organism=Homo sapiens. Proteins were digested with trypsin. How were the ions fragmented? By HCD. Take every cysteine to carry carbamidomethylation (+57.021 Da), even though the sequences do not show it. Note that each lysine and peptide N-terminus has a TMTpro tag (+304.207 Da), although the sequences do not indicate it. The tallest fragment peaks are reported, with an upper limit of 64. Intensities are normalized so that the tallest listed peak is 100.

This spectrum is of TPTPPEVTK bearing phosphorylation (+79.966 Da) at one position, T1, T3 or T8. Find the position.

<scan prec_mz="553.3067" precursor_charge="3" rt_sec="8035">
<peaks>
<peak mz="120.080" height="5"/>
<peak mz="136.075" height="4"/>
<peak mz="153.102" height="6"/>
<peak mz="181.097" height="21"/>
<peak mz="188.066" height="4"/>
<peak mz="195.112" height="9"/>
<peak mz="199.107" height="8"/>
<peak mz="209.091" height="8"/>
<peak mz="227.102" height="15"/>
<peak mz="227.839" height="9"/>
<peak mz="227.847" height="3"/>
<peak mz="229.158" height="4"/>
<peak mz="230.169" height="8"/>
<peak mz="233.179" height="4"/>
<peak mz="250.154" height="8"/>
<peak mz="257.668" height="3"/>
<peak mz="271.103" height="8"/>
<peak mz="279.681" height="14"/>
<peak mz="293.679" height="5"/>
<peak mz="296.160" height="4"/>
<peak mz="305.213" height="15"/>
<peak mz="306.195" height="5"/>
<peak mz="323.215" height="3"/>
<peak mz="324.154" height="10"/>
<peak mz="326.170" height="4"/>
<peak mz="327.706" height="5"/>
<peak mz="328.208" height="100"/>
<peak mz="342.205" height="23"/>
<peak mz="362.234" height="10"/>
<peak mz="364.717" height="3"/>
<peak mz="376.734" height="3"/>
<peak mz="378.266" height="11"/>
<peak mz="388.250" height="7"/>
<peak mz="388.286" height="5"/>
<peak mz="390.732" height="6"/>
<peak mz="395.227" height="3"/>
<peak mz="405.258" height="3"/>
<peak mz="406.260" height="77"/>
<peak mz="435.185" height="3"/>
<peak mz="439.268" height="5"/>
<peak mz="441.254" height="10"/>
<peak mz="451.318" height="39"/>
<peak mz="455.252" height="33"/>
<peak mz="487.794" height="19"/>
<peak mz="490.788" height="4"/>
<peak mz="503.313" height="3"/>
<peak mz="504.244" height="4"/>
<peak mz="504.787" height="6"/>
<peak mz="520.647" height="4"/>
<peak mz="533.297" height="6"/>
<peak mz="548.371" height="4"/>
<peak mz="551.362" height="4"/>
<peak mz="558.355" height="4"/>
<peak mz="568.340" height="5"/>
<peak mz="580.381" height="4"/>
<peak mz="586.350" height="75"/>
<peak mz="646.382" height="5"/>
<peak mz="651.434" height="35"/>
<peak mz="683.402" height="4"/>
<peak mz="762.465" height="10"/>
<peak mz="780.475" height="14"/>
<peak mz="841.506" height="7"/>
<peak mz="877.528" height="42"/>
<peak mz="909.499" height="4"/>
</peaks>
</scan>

T3 fits b1 at 406.260 and b2 at 503.313; the alternative, T1, fails to. Ion(s) y6 2+ at 487.794, y3 at 651.434 and y5 at 877.528: match for T3, no match for T8. The site is T3, and the peptide is written TPT(+79.97)PPEVTK.

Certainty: almost certain
Peak annotations:
406.260 → b1
586.350 → b3-H3PO4
877.528 → y5
451.318 → y1
651.434 → y3
487.794 → y6 2+
227.102 → int PE
305.213 → intact tag
780.475 → y4
378.266 → a1
324.154 → int PPE
762.465 → y4-H2O
195.112 → int PP
199.107 → int PE-CO
209.091 → int PE-H2O
439.268 → y5 2+
326.170 → int PEV
909.499 → b6-H3PO4
520.647 → parent-H3PO4 3+
683.402 → b4-H3PO4
503.313 → b2